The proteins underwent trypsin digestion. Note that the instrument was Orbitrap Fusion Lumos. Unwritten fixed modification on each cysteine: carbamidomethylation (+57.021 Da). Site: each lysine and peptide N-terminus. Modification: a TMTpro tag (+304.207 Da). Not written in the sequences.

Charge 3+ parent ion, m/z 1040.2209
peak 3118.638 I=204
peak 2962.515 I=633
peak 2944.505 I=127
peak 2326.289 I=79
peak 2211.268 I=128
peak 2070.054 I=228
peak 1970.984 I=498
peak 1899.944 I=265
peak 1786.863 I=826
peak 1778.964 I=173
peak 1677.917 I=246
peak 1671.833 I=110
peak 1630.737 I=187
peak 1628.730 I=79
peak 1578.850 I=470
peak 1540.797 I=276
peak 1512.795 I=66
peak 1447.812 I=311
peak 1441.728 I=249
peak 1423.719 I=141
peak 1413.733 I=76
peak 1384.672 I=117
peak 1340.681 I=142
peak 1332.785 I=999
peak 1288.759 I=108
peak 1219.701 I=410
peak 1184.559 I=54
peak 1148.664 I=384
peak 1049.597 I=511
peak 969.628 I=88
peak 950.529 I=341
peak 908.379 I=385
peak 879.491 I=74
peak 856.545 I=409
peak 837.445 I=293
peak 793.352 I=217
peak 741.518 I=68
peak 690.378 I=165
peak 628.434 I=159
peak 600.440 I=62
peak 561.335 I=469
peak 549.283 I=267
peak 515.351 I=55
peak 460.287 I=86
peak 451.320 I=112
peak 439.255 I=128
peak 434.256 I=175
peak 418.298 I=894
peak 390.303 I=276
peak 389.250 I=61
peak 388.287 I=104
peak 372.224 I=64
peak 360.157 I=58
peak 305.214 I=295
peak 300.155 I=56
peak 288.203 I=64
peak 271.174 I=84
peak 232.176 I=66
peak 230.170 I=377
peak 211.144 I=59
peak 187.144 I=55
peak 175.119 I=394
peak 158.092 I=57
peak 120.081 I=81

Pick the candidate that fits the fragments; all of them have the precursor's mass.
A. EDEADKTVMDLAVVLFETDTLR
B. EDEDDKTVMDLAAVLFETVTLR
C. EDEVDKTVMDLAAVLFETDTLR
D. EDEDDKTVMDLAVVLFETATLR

Chosen: D (EDEDDKTVMDLAVVLFETATLR).

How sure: very strong
Peak identities:
1332.785	y12
1786.863	b10
1049.597	y9
1970.984	b12
1578.850	y14
561.335	y5
1219.701	y11
175.119	y1
908.379	b5
1148.664	y10
950.529	y8
1447.812	y13
305.214	tag ion
837.445	y7
1540.797	b8
549.283	b2
1899.944	b11
1441.728	b7
1677.917	y15
2070.054	b13
793.352	b4
3118.638	prec
434.256	b1
1778.964	y16
690.378	y6
1340.681	b6
1423.719	b7-H2O
2211.268	y17
1671.833	b9
460.287	y4
271.174	y2-NH3
120.081	F immonium
2326.289	y18
1413.733	a7
1512.795	a8
288.203	y2
372.224	y3-NH3
389.250	y3
360.157	internal-MDL
158.092	y1-NH3
300.155	internal-DLA